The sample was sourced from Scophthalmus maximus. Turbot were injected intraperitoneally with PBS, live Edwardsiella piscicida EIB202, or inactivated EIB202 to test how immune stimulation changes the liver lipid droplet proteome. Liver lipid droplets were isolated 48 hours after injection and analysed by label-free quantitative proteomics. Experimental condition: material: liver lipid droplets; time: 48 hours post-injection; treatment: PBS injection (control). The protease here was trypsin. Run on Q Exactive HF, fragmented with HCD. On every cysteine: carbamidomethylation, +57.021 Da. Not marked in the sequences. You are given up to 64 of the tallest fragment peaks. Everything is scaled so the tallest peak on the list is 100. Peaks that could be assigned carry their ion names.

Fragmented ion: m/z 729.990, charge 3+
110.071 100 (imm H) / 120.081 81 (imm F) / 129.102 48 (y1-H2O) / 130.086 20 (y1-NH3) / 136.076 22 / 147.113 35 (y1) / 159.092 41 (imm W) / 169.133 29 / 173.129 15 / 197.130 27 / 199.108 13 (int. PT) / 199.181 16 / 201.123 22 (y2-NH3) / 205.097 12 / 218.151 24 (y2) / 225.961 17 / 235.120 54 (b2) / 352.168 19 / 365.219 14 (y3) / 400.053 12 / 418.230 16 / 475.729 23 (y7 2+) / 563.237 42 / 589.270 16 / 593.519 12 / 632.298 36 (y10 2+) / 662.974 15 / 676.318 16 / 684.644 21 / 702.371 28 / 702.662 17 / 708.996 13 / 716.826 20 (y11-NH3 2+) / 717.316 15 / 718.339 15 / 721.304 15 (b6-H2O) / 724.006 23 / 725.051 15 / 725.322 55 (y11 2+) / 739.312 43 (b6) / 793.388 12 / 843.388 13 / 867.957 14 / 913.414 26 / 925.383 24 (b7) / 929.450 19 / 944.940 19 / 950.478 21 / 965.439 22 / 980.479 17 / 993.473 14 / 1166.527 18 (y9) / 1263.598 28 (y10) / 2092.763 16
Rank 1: HPEM(+15.99)IDWPTDHDWFFAK
Reliability: secure, 99%
PTMs: oxidation on M4
Formula: C103H134N24O28S
Intensity explained: 53%
Backbone bonds with an ion: 8 of 16
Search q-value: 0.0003